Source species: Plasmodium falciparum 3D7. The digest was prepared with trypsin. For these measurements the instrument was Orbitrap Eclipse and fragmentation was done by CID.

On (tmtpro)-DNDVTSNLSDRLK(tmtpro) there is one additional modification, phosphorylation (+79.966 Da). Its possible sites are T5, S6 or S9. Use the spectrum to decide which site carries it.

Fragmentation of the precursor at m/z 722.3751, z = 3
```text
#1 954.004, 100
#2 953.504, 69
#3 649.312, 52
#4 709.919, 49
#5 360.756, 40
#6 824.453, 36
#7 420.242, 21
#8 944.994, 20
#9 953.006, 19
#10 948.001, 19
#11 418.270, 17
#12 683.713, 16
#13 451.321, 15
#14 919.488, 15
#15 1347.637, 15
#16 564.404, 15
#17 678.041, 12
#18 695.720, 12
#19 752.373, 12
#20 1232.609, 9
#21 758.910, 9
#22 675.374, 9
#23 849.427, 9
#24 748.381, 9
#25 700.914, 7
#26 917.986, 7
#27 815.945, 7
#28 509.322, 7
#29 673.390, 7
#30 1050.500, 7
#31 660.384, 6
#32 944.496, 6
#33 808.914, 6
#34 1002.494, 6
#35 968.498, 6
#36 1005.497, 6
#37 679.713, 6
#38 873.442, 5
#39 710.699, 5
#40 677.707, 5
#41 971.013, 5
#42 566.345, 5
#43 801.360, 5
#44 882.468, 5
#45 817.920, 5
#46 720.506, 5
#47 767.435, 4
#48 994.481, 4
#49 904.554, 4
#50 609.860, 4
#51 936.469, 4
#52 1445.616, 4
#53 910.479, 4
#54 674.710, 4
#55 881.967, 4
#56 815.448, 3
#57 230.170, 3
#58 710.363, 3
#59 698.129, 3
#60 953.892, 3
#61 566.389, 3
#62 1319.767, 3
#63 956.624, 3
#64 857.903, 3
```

The answer is S9, corresponding to (tmtpro)-DNDVTSNLS(ph)DRLK(tmtpro). What is seen for b6 at 936.469 and b7 at 1050.500 fits S9 and does not fit S6. Supporting ion data: b5 at 849.427, b6 at 936.469 and b7 at 1050.500. Fit: S9, not T5.

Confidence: 99%
Fragment ions: 451.321 (y1) | 564.404 (y2) | 720.506 (y3) | 360.756 (y3++) | 418.270 (y4++) | 758.910 (y10++) | 873.442 (y12++) | 420.242 (b1) | 649.312 (b3) | 748.381 (b4) | 849.427 (b5) | 936.469 (b6) | 1050.500 (b7) | 1445.616 (b10) | 801.360 (b11++) | 857.903 (b12++) | 904.554 (y5-H3PO4) | 509.322 (y6-H3PO4++) | 566.345 (y7-H3PO4++) | 609.860 (y8-H3PO4++) | 1319.767 (y9-H3PO4) | 660.384 (y9-H3PO4++) | 709.919 (y10-H3PO4++) | 767.435 (y11-H3PO4++) | 824.453 (y12-H3PO4++) | 1232.609 (b9-H3PO4) | 1347.637 (b10-H3PO4) | 752.373 (b11-H3PO4++) | 808.914 (b12-H3PO4++)